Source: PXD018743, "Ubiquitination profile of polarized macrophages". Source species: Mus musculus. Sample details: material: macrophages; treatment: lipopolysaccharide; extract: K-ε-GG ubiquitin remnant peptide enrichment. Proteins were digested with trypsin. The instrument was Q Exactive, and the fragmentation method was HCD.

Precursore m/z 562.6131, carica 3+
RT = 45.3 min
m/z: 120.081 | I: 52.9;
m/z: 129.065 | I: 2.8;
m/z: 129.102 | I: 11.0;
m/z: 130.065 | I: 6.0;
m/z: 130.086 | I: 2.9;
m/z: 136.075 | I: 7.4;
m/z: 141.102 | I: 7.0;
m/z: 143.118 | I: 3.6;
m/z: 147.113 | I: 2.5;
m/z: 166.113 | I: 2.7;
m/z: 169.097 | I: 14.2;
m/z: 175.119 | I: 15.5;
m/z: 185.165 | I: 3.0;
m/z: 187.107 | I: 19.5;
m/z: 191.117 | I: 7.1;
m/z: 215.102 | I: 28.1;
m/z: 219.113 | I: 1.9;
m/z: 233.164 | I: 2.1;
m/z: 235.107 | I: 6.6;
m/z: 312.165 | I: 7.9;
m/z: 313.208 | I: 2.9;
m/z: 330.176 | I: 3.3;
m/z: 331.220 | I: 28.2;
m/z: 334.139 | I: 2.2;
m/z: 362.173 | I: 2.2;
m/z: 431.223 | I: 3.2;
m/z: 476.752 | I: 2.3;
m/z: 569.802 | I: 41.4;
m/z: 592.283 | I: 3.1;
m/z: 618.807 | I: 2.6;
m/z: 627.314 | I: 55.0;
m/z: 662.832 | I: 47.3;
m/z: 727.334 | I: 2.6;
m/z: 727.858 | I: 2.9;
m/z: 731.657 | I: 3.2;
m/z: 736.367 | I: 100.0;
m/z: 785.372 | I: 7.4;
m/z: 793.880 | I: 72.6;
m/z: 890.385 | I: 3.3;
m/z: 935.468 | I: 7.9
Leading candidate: VDFADSVTK(gg)YDRR
Probability: 0.99
Calculated mass: 1684.8169 Da
Matched intensity: 86%
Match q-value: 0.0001
Species: Mus musculus
Observed mass: 1684.817 Da
Order not shown by the fragments: S6-V7, T8-D11
Labelled peaks: 120.08 = imm F | 136.08 = imm Y | 166.11 = y2^2 | 175.12 = y1 | 187.11 = a2 | 191.12 = internal FA-CO | 215.10 = b2 | 219.11 = internal FA | 313.21 = y2-H2O | 331.22 = y2 | 334.14 = internal DFA | 362.17 = b3 | 476.75 = y6^2 | 569.80 = y8^2 | 592.28 = y4-NH3 | 618.81 = y9-NH3^2 | 627.31 = y9^2 | 662.83 = y10^2 | 727.86 = y11-NH3^2 | 736.37 = y11^2 | 785.37 = y12-NH3^2 | 793.88 = y12^2 | 935.47 = y6-NH3